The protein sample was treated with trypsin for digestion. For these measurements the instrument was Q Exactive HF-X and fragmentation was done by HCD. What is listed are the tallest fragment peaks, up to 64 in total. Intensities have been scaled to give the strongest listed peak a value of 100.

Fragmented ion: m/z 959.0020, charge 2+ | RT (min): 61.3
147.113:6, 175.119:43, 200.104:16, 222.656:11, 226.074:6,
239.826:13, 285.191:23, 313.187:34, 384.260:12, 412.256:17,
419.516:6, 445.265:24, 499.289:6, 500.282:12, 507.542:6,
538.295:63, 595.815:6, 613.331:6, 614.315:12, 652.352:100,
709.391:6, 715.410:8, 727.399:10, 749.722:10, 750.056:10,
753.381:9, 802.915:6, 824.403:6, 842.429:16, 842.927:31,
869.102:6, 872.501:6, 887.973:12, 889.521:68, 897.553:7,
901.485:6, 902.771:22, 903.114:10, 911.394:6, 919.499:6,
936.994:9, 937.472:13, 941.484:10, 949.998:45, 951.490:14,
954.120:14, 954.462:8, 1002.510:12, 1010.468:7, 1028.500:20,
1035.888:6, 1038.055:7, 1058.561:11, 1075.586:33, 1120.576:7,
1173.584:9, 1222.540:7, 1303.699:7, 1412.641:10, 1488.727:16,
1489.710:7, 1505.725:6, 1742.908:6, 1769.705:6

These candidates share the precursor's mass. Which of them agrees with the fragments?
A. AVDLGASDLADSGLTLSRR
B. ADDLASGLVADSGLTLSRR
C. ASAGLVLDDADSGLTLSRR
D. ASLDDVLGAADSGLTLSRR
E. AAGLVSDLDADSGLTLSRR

Choice E (AAGLVSDLDADSGLTLSRR).

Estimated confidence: 99%
Fragment annotation:
- y1 +R, 175.119
- y8, 889.521
- y10 +AD, 1075.586
- y10^2, 538.295
- y11^2 +D, 595.815
- y12 +L, 1303.699
- y12^2, 652.352
- y14^2 +SD, 753.381
- y15^2 +V, 802.915
- y17^2 +GL, 887.973
- b3 +AAG, 200.104
- b4 +L, 313.187
- b5 +V, 412.256
- b6 +S, 499.289
- b7 +D, 614.315
- b8 +L, 727.399
- b9 +D, 842.429
- b11 +AD, 1028.500
- b18, 1742.908
- y8-NH3, 872.501
- y10-NH3, 1058.561
- y11-NH3, 1173.584
- y14-NH3, 1488.727
- b8-H2O, 709.391
- a4, 285.191
- a5, 384.260
- precursor-H2O^2, 949.998